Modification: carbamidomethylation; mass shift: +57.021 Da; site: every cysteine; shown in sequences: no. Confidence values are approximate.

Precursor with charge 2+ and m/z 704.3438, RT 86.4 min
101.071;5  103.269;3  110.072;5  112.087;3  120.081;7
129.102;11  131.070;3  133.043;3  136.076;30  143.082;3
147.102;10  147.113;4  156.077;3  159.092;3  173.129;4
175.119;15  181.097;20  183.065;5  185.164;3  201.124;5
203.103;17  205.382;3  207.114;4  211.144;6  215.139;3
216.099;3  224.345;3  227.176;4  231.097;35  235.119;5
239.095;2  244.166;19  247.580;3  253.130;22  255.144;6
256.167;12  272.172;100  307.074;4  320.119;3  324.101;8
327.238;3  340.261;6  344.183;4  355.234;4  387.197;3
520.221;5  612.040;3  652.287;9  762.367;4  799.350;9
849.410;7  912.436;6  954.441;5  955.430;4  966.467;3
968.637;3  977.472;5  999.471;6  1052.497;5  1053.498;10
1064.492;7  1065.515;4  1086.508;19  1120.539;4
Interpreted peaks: y1 +R = 175.119, y2 +P = 272.172, y3 +D = 387.197, y6 +DIF = 762.367, y7 +S = 849.410, y8 +Q = 977.472, y9 +S = 1064.492, b2 +TE = 231.097, b3 +L = 344.183, y2-NH3 = 255.144, a2 = 203.103, imm. Q = 101.071, imm. R-NH3 = 112.087, imm. F = 120.081
Top hit: TELSQSDIFDPR [confident]
Mods: none
Chemical formula: C60H94N16O23
Error: +3.7 ppm
Intensity explained: 40%
Cleavages seen: 8 of 11
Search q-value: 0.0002
From protein: Eukaryotic release factor 1 (CHLRE_13g587050v5, Q8VZZ5)
Protein positions: 233-244
Taxon: Chlamydomonas reinhardtii
Neutral mass: 1406.673 Da
Probable co-eluting peptide: YCSSLFGCYPR (2+), giving b2 = 324.101, y5 = 652.287, y6 = 799.350, y7 = 912.436, y8 = 999.471, y9 = 1086.508

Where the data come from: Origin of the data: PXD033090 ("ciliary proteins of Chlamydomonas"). Species of origin: Chlamydomonas reinhardtii. Recorded for this sample: strain: 21gr (CC-1690, mt+); genotype: wild type; material: cilia. Proteins were proteolysed with trypsin. Measured on Q Exactive HF (HCD).